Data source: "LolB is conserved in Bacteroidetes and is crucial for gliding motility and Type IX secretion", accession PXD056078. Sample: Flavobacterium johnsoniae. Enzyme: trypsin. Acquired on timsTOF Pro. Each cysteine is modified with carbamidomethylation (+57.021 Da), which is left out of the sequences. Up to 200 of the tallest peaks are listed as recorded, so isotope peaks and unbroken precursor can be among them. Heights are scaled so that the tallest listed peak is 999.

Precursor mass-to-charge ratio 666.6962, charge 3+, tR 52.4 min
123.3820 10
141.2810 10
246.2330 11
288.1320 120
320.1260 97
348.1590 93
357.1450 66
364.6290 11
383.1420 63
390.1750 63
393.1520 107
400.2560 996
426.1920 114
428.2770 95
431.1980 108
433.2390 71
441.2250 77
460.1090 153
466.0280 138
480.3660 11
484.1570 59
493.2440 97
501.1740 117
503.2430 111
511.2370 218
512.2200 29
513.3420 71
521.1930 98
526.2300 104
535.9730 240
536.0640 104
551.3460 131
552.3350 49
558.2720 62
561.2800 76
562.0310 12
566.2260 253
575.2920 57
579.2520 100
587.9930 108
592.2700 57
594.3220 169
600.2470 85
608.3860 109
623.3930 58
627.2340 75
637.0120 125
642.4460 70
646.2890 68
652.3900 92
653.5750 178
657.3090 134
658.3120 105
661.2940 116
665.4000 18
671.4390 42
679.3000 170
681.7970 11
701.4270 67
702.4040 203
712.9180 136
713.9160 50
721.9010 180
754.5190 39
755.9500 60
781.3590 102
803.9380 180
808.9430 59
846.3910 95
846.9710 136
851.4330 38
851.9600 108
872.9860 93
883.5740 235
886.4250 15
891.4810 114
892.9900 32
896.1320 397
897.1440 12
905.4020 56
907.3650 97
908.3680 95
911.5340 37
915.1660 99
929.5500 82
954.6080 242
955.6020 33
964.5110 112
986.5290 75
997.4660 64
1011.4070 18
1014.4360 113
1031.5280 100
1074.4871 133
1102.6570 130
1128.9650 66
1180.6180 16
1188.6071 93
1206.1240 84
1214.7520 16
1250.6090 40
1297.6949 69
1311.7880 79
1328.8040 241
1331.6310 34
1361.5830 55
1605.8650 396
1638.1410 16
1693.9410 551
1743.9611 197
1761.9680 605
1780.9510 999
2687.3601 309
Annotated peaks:
400.26 y4+
513.34 y5+ +I
754.52 y7+ +LK
883.57 y8+ +E
954.61 y9+ +A
551.35 y10++ +F
1214.75 y11+ +I
1328.80 y12+ +N
846.97 y15++ +SYN
1311.79 y12-NH3+
712.92 y13-H2O++
1761.97 y16-H2O+
288.13 b3-H2O+
348.16 internal-FAE
Matches: {"AFSSYNNIFAELKIPGVK": "near certain, 99%"}
Monoisotopic mass: 1997.0622 Da | Error: +2.3 ppm | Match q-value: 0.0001 | Protein: TonB-linked outer membrane protein, SusC/RagA family (SAMN05444388_11739, A0A1M5VFT2) | Position in protein: 424-441 | Organism: Flavobacterium johnsoniae | Order not shown by the fragments: A1-S3, S4-N6, L12-K13, P15-K18